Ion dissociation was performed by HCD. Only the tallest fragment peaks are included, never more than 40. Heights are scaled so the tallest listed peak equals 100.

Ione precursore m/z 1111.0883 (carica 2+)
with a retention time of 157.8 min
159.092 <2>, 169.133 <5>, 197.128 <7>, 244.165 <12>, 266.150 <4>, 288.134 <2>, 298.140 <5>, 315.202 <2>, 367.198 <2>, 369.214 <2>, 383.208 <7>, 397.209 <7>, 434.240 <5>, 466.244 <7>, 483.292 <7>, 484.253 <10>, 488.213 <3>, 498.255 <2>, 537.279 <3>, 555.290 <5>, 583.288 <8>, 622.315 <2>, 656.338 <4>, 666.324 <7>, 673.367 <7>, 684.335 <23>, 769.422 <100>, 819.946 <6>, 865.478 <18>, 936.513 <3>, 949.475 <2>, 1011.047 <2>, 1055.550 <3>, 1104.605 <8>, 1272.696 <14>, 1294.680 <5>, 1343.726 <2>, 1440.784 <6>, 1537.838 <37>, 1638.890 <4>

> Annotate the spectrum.
* 159.092 = imm(W)
* 169.133 = PV-CO internal
* 197.128 = PV internal
* 244.165 = y2
* 266.150 = PPA internal
* 288.134 = WT internal
* 298.140 = b3
* 315.202 = y3
* 367.198 = TPPA internal
* 369.214 = y4-NH3
* 383.208 = PVW internal
* 397.209 = b4
* 434.240 = PPAPA internal
* 483.292 = y5
* 484.253 = PVWT internal
* 555.290 = a5
* 583.288 = b5
* 656.338 = a6
* 666.324 = b6-H2O
* 684.335 = b6
* 769.422 = y17 2+
* 819.946 = y18 2+
* 865.478 = y9
* 936.513 = y10
* 949.475 = b9
* 1011.047 = y21 2+
* 1104.605 = y12
* 1272.696 = y14
* 1343.726 = y15
* 1440.784 = y16
* 1537.838 = y17
* 1638.890 = y18

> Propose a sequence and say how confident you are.
AEPVWTPPAPAPAAPPSTPAAPK - 99%